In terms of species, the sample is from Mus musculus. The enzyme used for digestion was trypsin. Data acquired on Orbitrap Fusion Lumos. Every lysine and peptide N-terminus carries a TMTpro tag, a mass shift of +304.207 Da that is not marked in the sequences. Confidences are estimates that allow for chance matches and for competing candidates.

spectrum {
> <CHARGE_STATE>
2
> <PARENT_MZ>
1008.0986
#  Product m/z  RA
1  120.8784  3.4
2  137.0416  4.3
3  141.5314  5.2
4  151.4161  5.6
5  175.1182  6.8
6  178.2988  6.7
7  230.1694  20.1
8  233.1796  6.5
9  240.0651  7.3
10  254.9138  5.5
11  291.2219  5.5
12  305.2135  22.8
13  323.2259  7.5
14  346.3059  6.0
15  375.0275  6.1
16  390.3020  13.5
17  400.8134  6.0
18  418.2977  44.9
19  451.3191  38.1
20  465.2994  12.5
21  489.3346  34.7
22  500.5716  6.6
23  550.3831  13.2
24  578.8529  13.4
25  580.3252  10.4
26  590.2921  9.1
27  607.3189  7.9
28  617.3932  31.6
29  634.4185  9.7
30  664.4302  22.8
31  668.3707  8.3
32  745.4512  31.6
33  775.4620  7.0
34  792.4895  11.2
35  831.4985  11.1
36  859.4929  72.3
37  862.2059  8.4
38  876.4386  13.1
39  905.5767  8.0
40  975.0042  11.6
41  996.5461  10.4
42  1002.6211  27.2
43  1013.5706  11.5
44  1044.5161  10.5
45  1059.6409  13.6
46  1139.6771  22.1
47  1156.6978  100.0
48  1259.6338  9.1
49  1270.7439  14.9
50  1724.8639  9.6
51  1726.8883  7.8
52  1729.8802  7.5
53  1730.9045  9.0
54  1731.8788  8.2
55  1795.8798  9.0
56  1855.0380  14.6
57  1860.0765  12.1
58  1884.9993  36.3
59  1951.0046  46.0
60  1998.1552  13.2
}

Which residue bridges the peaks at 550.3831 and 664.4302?
A gap of 114.0471 fits asparagine (N), residue mass 114.0429.

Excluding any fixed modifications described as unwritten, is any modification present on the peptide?
Nope.

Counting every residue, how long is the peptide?
Length: 13 residues.

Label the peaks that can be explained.
m/z 451.3191: y1
m/z 550.3831: y2
m/z 664.4302: y3
m/z 792.4895: y4
m/z 905.5767: y5
m/z 1002.6211: y6
m/z 1059.6409: y7
m/z 1156.6978: y8
m/z 578.8529: y8^2
m/z 1270.7439: y9
m/z 418.2977: b1
m/z 489.3346: b2
m/z 617.3932: b3
m/z 745.4512: b4
m/z 859.4929: b5
m/z 1013.5706: b7
m/z 775.4620: y4-NH3
m/z 1139.6771: y8-NH3
m/z 996.5461: b7-NH3
m/z 390.3020: a1
m/z 831.4985: a5
m/z 607.3189: PGPLQN internal
m/z 305.2135: tag ion

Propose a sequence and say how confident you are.
LAQQNPGPLQNVK
Probability: 0.99

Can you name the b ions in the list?
b1, b2, b3, b4, b5 and b7.

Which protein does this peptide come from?
T-cell activation inhibitor, mitochondrial (TCAIM, Q66JZ4), residues 253 to 265.

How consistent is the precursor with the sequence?
The m/z should be 1008.0983 in theory, so the error is +0.3 ppm.

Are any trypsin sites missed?
No missed sites.